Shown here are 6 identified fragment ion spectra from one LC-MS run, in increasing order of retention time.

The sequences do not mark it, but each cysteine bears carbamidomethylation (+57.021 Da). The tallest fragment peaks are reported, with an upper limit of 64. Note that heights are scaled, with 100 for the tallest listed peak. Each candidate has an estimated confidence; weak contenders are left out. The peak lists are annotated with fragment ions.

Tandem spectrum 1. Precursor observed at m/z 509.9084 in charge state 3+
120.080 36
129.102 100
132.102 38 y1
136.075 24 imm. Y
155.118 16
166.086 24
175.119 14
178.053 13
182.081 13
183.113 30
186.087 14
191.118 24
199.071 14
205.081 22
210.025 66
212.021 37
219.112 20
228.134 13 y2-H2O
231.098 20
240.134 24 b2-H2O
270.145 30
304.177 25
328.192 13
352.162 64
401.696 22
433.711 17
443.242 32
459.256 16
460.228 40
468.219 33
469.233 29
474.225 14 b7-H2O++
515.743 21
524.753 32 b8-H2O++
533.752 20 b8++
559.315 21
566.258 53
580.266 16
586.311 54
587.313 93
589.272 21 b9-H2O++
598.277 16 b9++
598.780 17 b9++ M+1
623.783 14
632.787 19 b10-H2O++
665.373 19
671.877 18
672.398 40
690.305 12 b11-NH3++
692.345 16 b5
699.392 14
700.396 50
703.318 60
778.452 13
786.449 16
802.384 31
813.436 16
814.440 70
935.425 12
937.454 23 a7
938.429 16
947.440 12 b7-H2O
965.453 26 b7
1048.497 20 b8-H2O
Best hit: EKYRDCLTESNL - fairly high
Elemental formula: C63H102N18O24S
Protein match: Protein-glutamine gamma-glutamyltransferase 2 (TGM2, P21980)

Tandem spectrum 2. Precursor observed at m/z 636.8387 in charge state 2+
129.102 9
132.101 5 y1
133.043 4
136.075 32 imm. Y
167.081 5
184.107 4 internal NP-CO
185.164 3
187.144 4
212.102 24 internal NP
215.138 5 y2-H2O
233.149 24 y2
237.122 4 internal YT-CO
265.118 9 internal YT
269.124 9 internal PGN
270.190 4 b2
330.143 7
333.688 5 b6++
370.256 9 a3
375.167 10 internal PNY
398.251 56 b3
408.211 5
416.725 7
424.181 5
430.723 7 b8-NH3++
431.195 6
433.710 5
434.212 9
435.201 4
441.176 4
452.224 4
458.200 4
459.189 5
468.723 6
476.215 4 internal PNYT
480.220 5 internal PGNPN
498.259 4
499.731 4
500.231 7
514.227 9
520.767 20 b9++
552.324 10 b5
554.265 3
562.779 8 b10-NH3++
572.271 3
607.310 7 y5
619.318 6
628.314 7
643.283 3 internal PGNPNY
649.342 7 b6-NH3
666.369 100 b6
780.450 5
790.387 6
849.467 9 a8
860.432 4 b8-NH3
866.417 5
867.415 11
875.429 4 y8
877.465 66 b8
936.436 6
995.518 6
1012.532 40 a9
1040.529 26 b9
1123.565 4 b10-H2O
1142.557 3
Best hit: RIQPGNPNYTL - high
Elemental formula: C56H89N17O17
Protein match: AP-2 complex subunit beta (AP2B1, P63010)

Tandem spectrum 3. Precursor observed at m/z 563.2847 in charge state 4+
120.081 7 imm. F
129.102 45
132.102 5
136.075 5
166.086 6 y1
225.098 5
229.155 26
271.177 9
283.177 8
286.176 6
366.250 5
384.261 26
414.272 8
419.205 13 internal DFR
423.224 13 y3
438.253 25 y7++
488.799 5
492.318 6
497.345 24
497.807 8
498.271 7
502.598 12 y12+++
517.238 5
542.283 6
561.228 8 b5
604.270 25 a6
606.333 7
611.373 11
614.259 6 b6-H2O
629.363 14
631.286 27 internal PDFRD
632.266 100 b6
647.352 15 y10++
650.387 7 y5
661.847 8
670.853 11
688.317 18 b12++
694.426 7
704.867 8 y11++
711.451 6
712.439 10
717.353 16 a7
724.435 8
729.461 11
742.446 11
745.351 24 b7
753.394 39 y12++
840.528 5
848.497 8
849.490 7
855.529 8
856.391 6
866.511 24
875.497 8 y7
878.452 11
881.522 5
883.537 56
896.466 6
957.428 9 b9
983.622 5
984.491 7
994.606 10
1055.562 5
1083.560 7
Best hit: DDRSSAIPDFRDPQKVKEF - high
Elemental formula: C98H152N28O33
Protein match: Arf-GAP domain and FG repeat-containing protein 1 (AGFG1, P52594)

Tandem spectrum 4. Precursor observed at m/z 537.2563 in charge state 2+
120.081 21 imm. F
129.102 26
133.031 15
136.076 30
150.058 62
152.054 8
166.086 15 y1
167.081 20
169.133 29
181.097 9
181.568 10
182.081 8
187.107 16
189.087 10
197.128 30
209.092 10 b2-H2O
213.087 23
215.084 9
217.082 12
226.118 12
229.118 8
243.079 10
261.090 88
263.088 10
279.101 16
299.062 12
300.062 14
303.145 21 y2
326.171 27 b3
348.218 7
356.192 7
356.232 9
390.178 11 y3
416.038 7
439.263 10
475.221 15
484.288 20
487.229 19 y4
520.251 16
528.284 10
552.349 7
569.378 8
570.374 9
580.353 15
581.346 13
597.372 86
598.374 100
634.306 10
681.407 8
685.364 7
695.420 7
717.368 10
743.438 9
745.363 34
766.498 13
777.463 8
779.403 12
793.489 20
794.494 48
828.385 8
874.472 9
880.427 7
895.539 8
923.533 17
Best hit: EPVNFPSHF - fairly high
Elemental formula: C51H68N12O14
Protein match: F-box only protein 21 (FBXO21, O94952)

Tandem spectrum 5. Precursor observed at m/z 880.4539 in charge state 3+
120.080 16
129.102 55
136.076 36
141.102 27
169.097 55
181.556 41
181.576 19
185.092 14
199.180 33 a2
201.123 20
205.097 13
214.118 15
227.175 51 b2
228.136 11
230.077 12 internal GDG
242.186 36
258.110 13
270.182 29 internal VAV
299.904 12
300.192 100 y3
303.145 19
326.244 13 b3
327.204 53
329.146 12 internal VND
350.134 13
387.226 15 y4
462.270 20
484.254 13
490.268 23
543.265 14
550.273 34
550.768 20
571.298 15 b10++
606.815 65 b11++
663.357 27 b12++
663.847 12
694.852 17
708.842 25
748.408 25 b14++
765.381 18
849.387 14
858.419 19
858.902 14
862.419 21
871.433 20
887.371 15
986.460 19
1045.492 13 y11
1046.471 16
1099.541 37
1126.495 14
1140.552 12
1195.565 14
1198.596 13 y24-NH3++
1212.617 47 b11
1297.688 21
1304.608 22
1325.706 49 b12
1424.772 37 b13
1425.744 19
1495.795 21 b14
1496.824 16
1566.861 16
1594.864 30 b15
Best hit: IIVEGCQRQGAIVAVTGDGVNDSPAL - fairly high
Elemental formula: C111H187N33O39S

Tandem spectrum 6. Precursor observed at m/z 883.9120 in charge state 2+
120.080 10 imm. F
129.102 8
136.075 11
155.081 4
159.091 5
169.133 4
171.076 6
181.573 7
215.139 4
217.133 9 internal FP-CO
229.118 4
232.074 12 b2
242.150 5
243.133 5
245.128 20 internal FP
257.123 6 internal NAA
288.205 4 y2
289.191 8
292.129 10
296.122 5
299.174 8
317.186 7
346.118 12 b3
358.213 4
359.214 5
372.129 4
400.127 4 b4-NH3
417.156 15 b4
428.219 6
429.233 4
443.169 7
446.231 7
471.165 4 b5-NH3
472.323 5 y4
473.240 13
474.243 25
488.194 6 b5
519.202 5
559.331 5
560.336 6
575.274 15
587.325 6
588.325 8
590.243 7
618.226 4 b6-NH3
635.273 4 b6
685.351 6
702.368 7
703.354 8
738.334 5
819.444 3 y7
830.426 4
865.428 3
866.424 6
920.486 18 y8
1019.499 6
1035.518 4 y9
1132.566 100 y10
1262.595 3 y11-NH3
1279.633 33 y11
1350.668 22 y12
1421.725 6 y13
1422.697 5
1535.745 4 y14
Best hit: ACNAAFPDTSMEAIRL - high
Elemental formula: C74H119N21O25S2

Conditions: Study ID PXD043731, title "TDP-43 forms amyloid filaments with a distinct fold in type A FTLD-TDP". The sample under study is from Homo sapiens. Proteins were digested with chymotrypsin. Data were collected with HCD fragmentation on Orbitrap Eclipse.